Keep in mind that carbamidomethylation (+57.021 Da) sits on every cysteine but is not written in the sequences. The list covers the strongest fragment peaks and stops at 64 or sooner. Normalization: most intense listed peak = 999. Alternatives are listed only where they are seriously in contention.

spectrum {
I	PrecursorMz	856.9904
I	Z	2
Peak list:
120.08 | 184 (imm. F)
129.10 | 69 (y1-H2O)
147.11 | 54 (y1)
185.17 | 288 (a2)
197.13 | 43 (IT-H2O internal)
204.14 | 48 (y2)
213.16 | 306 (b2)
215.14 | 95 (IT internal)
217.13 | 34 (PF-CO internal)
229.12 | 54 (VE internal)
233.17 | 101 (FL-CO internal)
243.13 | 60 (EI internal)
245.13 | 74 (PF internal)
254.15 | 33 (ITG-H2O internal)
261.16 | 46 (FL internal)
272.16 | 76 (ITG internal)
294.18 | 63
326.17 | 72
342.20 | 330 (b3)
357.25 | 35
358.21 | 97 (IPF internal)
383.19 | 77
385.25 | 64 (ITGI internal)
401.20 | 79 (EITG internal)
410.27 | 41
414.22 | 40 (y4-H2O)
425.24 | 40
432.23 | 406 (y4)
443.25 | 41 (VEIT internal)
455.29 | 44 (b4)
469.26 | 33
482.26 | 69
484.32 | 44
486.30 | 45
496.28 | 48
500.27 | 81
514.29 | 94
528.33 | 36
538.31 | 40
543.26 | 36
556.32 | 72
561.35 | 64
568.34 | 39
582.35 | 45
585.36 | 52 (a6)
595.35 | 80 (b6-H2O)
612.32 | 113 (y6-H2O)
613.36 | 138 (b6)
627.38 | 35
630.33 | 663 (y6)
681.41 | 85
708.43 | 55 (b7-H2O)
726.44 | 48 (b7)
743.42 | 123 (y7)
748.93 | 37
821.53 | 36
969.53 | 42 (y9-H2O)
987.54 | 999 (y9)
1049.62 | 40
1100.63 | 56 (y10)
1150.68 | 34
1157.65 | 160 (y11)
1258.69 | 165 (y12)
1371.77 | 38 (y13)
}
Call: LVEITGIPFLPTPMGK
Conf.: 99%
Formula: C81H133N17O21S
Calculated mass: 1711.9583 Da
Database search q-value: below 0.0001

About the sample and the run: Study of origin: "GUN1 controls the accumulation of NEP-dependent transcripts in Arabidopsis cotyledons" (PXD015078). Taxon: Arabidopsis thaliana. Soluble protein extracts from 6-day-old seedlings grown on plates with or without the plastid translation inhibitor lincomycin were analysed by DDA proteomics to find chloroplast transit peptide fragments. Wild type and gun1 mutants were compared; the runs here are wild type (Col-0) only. Conditions of this sample: strain: Col-0; genotype: wild type; material: seedlings (cotyledons); treatment: lincomycin; time: 6 days after sowing; extract: soluble protein fraction. The proteins were cleaved with trypsin. The data come from Q Exactive.